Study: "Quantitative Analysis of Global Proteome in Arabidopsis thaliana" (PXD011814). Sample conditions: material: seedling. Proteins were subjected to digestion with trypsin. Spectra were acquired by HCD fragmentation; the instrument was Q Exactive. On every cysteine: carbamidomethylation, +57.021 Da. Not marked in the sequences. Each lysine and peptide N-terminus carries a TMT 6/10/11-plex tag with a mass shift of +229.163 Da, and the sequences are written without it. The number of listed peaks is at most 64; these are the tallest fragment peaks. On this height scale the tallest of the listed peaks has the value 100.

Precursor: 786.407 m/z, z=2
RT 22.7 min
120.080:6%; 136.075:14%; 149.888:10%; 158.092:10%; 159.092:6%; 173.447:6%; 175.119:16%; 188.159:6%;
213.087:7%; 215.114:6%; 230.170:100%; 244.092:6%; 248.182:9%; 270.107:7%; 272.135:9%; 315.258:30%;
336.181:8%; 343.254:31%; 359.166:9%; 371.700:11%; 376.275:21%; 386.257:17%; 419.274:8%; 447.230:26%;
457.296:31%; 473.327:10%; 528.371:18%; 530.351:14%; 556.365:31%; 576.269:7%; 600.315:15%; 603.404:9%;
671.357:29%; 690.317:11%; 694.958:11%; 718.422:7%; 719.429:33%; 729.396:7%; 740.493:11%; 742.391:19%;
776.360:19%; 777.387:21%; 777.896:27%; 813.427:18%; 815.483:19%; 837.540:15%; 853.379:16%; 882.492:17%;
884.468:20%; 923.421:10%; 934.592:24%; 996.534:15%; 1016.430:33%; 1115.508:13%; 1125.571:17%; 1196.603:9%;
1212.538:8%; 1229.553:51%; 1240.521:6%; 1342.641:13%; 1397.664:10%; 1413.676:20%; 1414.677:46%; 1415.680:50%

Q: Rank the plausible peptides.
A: INVYYNEASGGR
Assignment confidence: secure, 99%

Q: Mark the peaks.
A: 230.17 (whole tag), 1229.55 (y11), 719.43 (b4), 457.30 (b2), 343.25 (b1), 556.37 (b3), 315.26 (a1), 777.90 (prec-NH3++), 447.23 (y5), 528.37 (a3), 882.49 (b5), 1125.57 (b7), 853.38 (y8), 175.12 (y1), 996.53 (b6), 136.08 (imm Y), 1115.51 (y10), 690.32 (y7), 158.09 (y1-NH3), 1196.60 (b8), 272.14 (y3-NH3), 359.17 (y4-NH3), 1212.54 (y11-NH3), 576.27 (y6), 244.09 (NE internal), 215.11 (y2-NH3)

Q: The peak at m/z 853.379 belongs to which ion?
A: The signal at m/z 853.379 is annotated y8: the last 8 residues (YNEASGGR), charge 1+.